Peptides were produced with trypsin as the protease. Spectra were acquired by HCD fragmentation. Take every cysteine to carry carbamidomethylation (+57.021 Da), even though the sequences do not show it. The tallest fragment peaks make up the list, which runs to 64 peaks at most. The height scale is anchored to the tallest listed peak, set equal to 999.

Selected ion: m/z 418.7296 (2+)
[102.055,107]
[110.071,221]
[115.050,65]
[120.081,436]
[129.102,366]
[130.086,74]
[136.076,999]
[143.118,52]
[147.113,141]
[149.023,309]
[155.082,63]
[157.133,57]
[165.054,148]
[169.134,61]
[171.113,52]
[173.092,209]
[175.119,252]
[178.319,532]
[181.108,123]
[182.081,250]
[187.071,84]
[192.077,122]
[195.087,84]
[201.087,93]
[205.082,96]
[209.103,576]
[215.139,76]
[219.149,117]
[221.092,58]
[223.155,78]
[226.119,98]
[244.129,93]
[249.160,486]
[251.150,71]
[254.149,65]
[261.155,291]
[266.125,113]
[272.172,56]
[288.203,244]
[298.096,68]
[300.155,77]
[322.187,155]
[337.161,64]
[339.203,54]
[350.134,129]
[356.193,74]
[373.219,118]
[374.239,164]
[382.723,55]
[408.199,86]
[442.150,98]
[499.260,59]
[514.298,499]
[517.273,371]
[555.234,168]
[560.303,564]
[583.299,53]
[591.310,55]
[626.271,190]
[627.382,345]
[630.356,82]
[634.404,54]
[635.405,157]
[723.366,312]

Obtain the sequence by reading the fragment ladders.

The precursor's neutral mass is 835.445 Da, given m/z 418.7296 and charge 2+.

y ladder, starting at 19.018 for water plus a proton, read from the C-terminus:
y1 147.113: +128.095 = K
y2 261.155: +114.042 = N
y3 374.239: +113.084 = L/I
y(n) 560.303: +186.064 = a gap consistent with W, or A + D, or E + G
y(n) 723.366: +163.063 = Y
MH+ exceeds the last y ion by 113.09, corresponding to L/I

Result: LY{186.064}LNK, incomplete where a mass is shown. Leu and Ile weigh the same, so both are written L.

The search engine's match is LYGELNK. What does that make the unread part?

The gap of 186.064 is GE, calculated 186.064.
Total: 835.444 Da calculated, 835.445 Da from the precursor.

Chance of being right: 0.99
Explained peaks:
- imm(Y), 136.076
- y_5, 560.303
- a_2, 249.160
- y_1-18, 129.102
- y_6, 723.366
- y_2, 261.155
- y_3, 374.239
- y_1, 147.113
- YGE internal, 350.134
- imm(E), 102.055
- y_2-17, 244.129
- GEL internal, 300.155
- y_1-17, 130.086